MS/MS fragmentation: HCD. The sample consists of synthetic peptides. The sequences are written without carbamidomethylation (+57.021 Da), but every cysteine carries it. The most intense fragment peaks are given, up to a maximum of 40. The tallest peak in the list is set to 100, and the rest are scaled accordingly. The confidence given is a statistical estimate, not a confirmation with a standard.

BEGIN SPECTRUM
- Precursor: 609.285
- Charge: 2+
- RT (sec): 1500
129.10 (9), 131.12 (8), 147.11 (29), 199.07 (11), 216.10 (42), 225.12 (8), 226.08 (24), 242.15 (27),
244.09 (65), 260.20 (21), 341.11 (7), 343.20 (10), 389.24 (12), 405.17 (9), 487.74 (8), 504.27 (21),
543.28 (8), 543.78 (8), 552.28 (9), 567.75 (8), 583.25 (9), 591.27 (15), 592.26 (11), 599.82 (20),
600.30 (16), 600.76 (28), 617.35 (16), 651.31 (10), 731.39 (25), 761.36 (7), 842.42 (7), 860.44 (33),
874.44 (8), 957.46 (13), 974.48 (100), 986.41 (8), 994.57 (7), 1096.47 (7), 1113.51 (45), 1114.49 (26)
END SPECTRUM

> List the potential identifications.
NENENLDEIK - high, 99%

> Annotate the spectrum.
147.11 y1
260.20 y2
389.24 y3
504.27 y4
617.35 y5
731.39 y6
860.44 y7
974.48 y8
487.74 y8^2
244.09 b2
129.10 y1-18
842.42 y7-18
226.08 b2-18
341.11 b3-17
216.10 a2